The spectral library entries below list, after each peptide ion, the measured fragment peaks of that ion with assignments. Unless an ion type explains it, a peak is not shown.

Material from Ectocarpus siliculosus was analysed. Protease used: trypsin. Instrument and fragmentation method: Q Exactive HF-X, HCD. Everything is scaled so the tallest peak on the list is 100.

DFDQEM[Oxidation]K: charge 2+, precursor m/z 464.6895
235.108 ... 100 [a2]
129.102 ... 57 [y1-H2O]
120.081 ... 31 [immonium F]
147.113 ... 26 [y1]
84.081 ... 21 [immonium K-NH3]
666.278 ... 19 [y5]
602.277 ... 18 [y5-CH4SO]
130.087 ... 14 [y1-NH3]
88.040 ... 11 [a1]
263.103 ... 10 [b2]
102.055 ... 9 [immonium E]
294.148 ... 9 [y2]
534.222 ... 7 [y4-NH3]
230.150 ... 5 [y2-CH4SO]
405.182 ... 5 [y3-H2O]
84.045 ... 5 [immonium E-H2O]
487.248 ... 4 [y4-CH4SO]
551.250 ... 4 [y4]
373.135 ... 3 [int DQE]
Assignment confidence: 0.98

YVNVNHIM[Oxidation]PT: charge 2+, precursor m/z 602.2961
136.076 ... 100 [immonium Y]
235.145 ... 87 [a2]
217.119 ... 78 [y2]
86.097 ... 27 [immonium L/I]
263.139 ... 20 [b2]
941.456 ... 15 [y8]
987.479 ... 12 [b8]
110.072 ... 11 [immonium H]
465.221 ... 9 [int NVNH]
377.184 ... 9 [b3]
840.434 ... 8 [b7]
923.452 ... 7 [y8-H2O]
877.458 ... 7 [y8-CH4SO]
87.056 ... 7 [immonium N]
727.355 ... 5 [b6]
728.347 ... 5 [y6]
199.109 ... 5 [y2-H2O]
364.152 ... 5 [y3]
924.432 ... 5 [y8-NH3]
550.301 ... 4 [y5-CH4SO]
214.117 ... 4 [int VN]
186.123 ... 4 [int VN-CO]
102.055 ... 4 [y1-H2O]
Assignment confidence: 0.99

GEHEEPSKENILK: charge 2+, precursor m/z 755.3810
928.544 ... 100 [y8]
582.214 ... 97 [b5]
662.351 ... 89 [y11++]
453.175 ... 66 [b4]
324.130 ... 66 [b3]
129.102 ... 52 [y1-H2O]
110.072 ... 50 [immonium H]
260.198 ... 44 [y2]
746.876 ... 42 [precursor-NH3++]
1186.624 ... 41 [y10]
746.366 ... 40 [precursor-H2O++]
1057.601 ... 36 [y9]
306.120 ... 34 [b3-H2O]
147.113 ... 29 [y1]
267.109 ... 27 [int EH]
625.788 ... 26 [b11++]
159.076 ... 24 [a2]
1250.558 ... 21 [b11]
378.140 ... 18 [int EHE-H2O]
682.330 ... 17 [b12++]
487.322 ... 17 [y4]
569.243 ... 17 [b10++]
425.176 ... 13 [a4]
1137.473 ... 12 [b10]
396.154 ... 11 [int EHE]
669.358 ... 11 [int PSKENI]
554.219 ... 11 [a5]
616.361 ... 10 [y5]
616.782 ... 10 [b11-H2O++]
Assignment confidence: 0.99

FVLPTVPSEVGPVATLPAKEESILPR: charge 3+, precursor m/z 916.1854
1045.578 ... 100 [y20++]
247.144 ... 45 [b2]
1139.636 ... 31 [y10]
1194.172 ... 31 [y23++]
219.149 ... 27 [a2]
280.166 ... 18 [int PTV-H2O]
839.476 ... 16 [y16++]
1677.936 ... 14 [y16]
1353.786 ... 12 [y12]
199.107 ... 11 [int PT]
298.175 ... 9 [int PTV]
1095.117 ... 9 [y21++]
413.204 ... 8 [int VPSE]
697.385 ... 8 [y6-NH3]
889.002 ... 7 [y17++]
360.227 ... 7 [b3]
796.437 ... 7 [y23+++]
272.170 ... 7 [y2]
570.323 ... 7 [y10++]
1424.792 ... 6 [y13]
1620.902 ... 6 [y15]
639.384 ... 6 [b6-H2O]
843.441 ... 6 [y7]
314.134 ... 6 [int PSE]
810.969 ... 5 [y15++]
997.045 ... 5 [y19++]
200.140 ... 5 [int AK]
834.141 ... 4 [y24+++]
953.546 ... 4 [y18++]
Assignment confidence: 0.99